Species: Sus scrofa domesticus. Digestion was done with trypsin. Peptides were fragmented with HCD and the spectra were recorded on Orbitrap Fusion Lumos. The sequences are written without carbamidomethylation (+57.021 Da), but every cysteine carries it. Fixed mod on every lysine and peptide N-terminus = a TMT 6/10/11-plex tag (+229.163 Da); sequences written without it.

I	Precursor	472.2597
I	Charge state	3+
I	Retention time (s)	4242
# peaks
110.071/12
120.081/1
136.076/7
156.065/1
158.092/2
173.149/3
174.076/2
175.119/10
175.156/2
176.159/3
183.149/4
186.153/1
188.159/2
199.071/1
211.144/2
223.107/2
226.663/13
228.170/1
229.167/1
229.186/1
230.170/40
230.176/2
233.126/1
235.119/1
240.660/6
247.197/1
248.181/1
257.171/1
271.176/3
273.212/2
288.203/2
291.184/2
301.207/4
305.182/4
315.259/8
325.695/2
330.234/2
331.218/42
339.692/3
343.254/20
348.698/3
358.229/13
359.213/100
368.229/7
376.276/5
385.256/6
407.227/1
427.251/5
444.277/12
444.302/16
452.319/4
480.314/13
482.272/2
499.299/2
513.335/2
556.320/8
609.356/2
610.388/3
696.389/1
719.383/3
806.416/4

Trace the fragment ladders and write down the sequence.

In neutral form, the 3+ precursor at m/z 472.2597 has a mass of 1413.757 Da.

Beginning at water plus a proton (19.018), read the y ions from the C-terminus:
y1 175.119: +156.101 = R
y2 288.203: +113.084 = L/I
y3 385.256: +97.053 = P
y4 499.299: +114.043 = N
y5 556.320: +57.021 = G
y6 719.383: +163.063 = Y
y7 806.416: +87.033 = S
Step from the final y ion to the whole peptide (MH+): 608.35 = an open gap

b series from the N-terminal end, starting value H+ (1.007):
b1 343.254: +342.247 = L/I with the terminal +229.16
b2 480.314: +137.060 = H
b3 609.356: +129.042 = E
b4 696.389: +87.033 = S

The sequence assigned to this spectrum is LHESYGNPLR, and its computed mass is 1413.757 Da. Caveat: nothing in these steps tells L from I.

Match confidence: 0.99
Peaks accounted for: [(230.170, "whole tag"), (343.254, "b(1)"), (480.314, "b(2)"), (110.071, "immonium H"), (175.119, "y(1)"), (315.259, "a(1)"), (556.320, "y(5)"), (368.229, "y(3)-NH3"), (136.076, "immonium Y"), (240.660, "b(2)(2+)"), (385.256, "y(3)"), (452.319, "a(2)"), (305.182, "b(3)(2+)"), (806.416, "y(7)"), (719.383, "y(6)"), (348.698, "b(4)(2+)"), (339.692, "b(4)-H2O(2+)"), (271.176, "y(2)-NH3"), (609.356, "b(3)"), (158.092, "y(1)-NH3"), (499.299, "y(4)"), (482.272, "y(4)-NH3"), (288.203, "y(2)"), (696.389, "b(4)")]